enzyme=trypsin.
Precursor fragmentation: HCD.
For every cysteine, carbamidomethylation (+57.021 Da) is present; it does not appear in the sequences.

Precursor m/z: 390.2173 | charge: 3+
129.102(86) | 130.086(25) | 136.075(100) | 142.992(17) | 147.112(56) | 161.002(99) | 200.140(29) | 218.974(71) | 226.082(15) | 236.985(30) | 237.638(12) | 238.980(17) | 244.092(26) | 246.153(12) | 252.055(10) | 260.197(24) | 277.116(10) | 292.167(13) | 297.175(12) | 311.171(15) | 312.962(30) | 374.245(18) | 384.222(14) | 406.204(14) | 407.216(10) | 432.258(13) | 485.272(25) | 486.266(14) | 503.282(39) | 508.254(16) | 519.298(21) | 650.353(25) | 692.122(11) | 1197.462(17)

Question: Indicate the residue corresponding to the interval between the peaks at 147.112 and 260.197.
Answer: The residue mass of leucine or isoleucine (L/I) is 113.084, which matches the gap of 113.085.

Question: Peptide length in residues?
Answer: Residue count: 9.

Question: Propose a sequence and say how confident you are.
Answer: YKNLFENLK
Posterior probability: 0.99
Close rivals: none close

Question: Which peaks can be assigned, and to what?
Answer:
129.10	y1-H2O
130.09	y1-NH3
136.08	imm. Y
147.11	y1
260.20	y2
292.17	b2
374.25	y3
406.20	b3
485.27	y4-H2O
503.28	y4
519.30	b4
650.35	y5

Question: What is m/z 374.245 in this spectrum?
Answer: m/z 374.245 is identified as y3, representing the last 3 residues (NLK), charge 1+.